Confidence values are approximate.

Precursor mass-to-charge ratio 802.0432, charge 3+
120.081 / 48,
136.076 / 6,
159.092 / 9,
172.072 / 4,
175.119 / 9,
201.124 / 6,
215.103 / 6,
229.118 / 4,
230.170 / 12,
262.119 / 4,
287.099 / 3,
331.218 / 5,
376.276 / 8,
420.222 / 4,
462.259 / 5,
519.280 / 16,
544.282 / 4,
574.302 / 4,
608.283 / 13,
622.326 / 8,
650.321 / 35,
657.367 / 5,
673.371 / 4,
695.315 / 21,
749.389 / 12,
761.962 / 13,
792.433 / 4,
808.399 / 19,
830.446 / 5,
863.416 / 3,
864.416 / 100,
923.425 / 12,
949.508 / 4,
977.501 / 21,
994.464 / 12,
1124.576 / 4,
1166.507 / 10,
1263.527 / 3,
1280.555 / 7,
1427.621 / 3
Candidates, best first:
#1 [TMT6plex]-TMGMVDIFNGDADLSGMTGSR, probability 99%
Modified residues: a TMT 6/10/11-plex tag on the N-terminus
Elemental formula: C96[13C]4H163N26[15N]O35S3
Backbone bonds with an ion: 16 of 20
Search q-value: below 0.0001
Protein match: Serpin B3 (SERPINB3, P29508)
Protein positions: 301-321
Protein's organism: Homo sapiens
Order taken from the database: G10-D11, G16-M17, T18-S20
Assignments:
120.081 / 48 = imm F,
136.076 / 6 = n/a,
159.092 / 9 = n/a,
172.072 / 4 = int(NG),
175.119 / 9 = y1,
201.124 / 6 = int(LS),
215.103 / 6 = int(VD),
229.118 / 4 = int(DI),
230.170 / 12 = intact tag,
262.119 / 4 = int(FN),
287.099 / 3 = int(NGD),
331.218 / 5 = b1,
376.276 / 8 = n/a,
420.222 / 4 = y4,
462.259 / 5 = b2,
519.280 / 16 = b3,
544.282 / 4 = n/a,
574.302 / 4 = n/a,
608.283 / 13 = y6,
622.326 / 8 = a4,
650.321 / 35 = b4,
657.367 / 5 = n/a,
673.371 / 4 = n/a,
695.315 / 21 = y7,
749.389 / 12 = b5,
761.962 / 13 = n/a,
792.433 / 4 = n/a,
808.399 / 19 = y8,
830.446 / 5 = n/a,
863.416 / 3 = n/a,
864.416 / 100 = b6,
923.425 / 12 = y9,
949.508 / 4 = a7,
977.501 / 21 = b7,
994.464 / 12 = y10,
1124.576 / 4 = b8,
1166.507 / 10 = y12,
1263.527 / 3 = y13-NH3,
1280.555 / 7 = y13,
1427.621 / 3 = y14

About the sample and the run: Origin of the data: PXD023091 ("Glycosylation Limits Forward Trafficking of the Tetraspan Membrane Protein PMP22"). Sample: Homo sapiens. HEK293 cells transfected with myc-PMP22 variants; anti-myc co-IP from CHAPS lysates, chloroform/methanol precipitation, trypsin digestion, TMT 6-plex labelling; MudPIT LC-MS/MS on Q Exactive HF or Exploris 480, DDA HCD. The digestion used trypsin. The fragmentation method was HCD.